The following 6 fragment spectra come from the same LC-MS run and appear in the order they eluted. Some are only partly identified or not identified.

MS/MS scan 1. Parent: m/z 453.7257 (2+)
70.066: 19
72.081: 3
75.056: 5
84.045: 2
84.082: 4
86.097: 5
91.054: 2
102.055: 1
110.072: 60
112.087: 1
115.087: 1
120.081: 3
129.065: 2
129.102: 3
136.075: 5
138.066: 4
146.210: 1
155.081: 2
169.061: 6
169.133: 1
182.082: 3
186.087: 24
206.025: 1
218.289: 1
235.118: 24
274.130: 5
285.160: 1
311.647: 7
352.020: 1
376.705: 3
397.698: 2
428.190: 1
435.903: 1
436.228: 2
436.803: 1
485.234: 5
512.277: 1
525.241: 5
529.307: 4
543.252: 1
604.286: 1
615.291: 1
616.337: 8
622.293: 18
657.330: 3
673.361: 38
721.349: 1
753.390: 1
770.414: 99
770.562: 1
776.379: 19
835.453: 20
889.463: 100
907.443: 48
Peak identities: y4 = 428.190 | y5 +P = 525.241 | y6 +P = 622.293 | y6 2+ = 311.647 | y7 +V = 721.349 | b2 +GQ = 186.087 | b3 +V = 285.160 | y1-H2O = 138.066 | y6-H2O = 604.286 | b2-NH3 = 169.061 | immonium P = 70.066 | immonium V = 72.081 | immonium Q-NH3 = 84.045 | immonium H = 110.072
Possible peptides:
  GQVPPGTNH (0.65)
Neutral mass: 905.437 Da

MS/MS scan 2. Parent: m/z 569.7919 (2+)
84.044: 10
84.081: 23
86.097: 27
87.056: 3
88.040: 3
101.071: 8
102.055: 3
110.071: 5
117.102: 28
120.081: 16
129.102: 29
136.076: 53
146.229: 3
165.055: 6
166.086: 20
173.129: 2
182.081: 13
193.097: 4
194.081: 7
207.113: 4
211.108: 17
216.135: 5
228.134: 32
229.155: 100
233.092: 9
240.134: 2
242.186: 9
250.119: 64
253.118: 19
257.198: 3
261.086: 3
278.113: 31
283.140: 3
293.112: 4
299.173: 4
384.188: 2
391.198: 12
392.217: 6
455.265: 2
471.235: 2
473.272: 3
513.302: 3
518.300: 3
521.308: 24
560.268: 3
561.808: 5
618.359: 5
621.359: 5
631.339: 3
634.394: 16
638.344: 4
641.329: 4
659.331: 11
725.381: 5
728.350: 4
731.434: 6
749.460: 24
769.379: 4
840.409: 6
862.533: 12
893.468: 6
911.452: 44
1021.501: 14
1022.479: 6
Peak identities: y1 +F = 166.086 | y2 +S = 253.118 | y6 = 638.344 | y7 +S = 725.381 | y8 +D = 840.409 | y9 +A = 911.452 | b2 +VQ = 228.134 | b3 +A = 299.173 | y10-H2O = 1021.501 | y10-NH3 = 1022.479 | b2-NH3 = 211.108 | b8-H2O = 769.379 | immonium Q-NH3 = 84.044 | immonium K-NH3 = 84.081 | immonium D = 88.040 | immonium Q = 101.071 | immonium F = 120.081
Possible peptides:
  VQADSKGTVSF (0.98)
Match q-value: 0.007
Protein match: Syntaxin-binding protein 4 (STXBP4, Q6ZWJ1)
Species: Homo sapiens
Neutral mass: 1137.569 Da

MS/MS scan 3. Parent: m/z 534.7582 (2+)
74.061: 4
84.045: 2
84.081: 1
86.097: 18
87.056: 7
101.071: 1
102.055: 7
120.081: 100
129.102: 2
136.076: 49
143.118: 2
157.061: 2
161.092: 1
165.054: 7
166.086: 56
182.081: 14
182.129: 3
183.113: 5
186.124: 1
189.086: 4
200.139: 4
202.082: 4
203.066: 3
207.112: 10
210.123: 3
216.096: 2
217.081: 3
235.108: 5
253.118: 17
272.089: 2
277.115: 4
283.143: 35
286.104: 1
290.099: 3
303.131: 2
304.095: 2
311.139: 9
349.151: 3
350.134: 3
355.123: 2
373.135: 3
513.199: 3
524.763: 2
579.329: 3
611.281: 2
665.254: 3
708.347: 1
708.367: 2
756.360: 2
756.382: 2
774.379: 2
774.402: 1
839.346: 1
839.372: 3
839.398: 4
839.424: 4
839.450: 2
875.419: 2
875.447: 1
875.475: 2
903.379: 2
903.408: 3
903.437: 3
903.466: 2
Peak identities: none made
Possible peptides: unidentified
Neutral mass: 1067.502 Da

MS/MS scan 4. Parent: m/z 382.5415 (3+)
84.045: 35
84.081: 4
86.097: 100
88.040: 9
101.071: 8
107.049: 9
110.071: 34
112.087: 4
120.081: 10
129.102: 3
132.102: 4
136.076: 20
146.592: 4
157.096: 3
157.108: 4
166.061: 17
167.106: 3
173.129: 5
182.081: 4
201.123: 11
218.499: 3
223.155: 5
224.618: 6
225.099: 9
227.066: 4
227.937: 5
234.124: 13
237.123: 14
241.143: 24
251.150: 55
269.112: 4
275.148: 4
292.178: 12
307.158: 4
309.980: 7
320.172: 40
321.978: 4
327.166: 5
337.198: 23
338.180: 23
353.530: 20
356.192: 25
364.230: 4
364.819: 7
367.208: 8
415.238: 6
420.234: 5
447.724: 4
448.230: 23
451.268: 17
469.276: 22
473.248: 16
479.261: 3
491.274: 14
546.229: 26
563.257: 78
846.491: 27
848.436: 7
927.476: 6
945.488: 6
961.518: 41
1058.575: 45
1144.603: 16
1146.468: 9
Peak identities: none made
Possible peptides: unknown
Neutral mass: 1144.603 Da

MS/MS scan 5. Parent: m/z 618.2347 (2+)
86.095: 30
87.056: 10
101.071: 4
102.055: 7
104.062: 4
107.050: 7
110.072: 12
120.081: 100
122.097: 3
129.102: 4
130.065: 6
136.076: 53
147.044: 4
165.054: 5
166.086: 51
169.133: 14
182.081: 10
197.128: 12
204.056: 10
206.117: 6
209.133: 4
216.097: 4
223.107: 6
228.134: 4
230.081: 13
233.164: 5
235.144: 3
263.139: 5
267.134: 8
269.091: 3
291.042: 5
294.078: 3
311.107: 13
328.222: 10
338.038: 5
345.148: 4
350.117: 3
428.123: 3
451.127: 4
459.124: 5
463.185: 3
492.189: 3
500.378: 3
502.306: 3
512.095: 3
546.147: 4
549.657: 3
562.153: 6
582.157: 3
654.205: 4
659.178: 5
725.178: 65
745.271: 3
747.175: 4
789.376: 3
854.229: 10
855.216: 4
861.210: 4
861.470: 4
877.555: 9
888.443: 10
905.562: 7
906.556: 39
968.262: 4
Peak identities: none made
Possible peptides: not identified
Neutral mass: 1234.455 Da

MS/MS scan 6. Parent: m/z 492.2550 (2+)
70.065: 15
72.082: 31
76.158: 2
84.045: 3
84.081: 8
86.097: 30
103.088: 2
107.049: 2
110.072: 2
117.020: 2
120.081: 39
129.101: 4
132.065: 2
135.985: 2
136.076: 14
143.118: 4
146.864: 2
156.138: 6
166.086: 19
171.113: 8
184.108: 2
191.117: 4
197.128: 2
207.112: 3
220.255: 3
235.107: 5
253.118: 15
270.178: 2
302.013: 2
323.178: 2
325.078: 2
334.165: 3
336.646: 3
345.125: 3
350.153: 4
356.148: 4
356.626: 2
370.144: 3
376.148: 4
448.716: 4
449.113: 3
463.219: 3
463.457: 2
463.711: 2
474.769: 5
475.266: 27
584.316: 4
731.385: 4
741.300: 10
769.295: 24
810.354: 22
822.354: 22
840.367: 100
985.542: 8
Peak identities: none made
Possible peptides: unknown
Neutral mass: 982.495 Da

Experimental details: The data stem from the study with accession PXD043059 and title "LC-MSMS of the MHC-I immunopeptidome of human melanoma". Organism: Homo sapiens. Experimental condition: extract: MHC class I immunoprecipitated peptides. Enzyme: none (no digestion step). MS/MS acquired on orbitrap.